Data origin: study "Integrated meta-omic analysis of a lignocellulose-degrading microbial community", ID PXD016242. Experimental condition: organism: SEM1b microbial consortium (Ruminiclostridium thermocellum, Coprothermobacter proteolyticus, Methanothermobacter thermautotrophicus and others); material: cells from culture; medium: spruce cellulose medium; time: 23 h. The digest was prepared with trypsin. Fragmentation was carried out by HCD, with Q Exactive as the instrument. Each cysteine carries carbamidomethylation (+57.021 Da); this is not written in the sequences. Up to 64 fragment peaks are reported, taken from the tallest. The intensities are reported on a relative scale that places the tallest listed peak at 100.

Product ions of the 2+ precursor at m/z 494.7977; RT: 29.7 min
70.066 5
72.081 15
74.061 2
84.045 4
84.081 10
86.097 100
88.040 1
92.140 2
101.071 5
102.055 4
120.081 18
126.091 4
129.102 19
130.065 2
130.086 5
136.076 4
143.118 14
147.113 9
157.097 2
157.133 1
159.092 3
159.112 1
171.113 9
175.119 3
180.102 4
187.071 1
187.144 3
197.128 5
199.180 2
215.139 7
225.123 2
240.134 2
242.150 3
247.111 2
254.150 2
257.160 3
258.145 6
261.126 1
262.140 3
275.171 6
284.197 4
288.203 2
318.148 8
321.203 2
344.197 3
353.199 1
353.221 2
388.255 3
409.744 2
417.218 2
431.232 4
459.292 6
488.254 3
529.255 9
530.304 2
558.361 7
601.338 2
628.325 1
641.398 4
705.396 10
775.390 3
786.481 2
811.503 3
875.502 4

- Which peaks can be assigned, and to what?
  y1 147.113 | y2 275.171 | y3 388.255 | y4 459.292 | y5 558.361 | y6 705.396 | y6^2+ 353.199 | y7^2+ 409.744 | y8 875.502 | b2 171.113 | b3 284.197 | b4 431.232 | b5 530.304 | b6 601.338 | y1-H2O 129.102 | y1-NH3 130.086 | y2-H2O 257.160 | y2-NH3 258.145 | y6-CH4SO 641.398 | y6-CH4SO^2+ 321.203 | y8-CH4SO 811.503 | a2 143.118 | int IQ 242.150 | int M(+15.99)V 247.111 | int IM(+15.99) 261.126 | int GIM(+15.99) 318.148 | int GIM(+15.99)V 417.218 | imm. V 72.081 | imm. Q-NH3 84.045 | imm. K-NH3 84.081 | imm. L/I 86.097 | imm. Q 101.071

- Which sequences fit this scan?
  LGIM(+15.99)VAIQK
Conf.: firm

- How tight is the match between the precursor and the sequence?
  Calculation gives m/z 494.7966, hence an error of +2.2 ppm.

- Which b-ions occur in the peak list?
  b2, b3, b4, b5 and b6.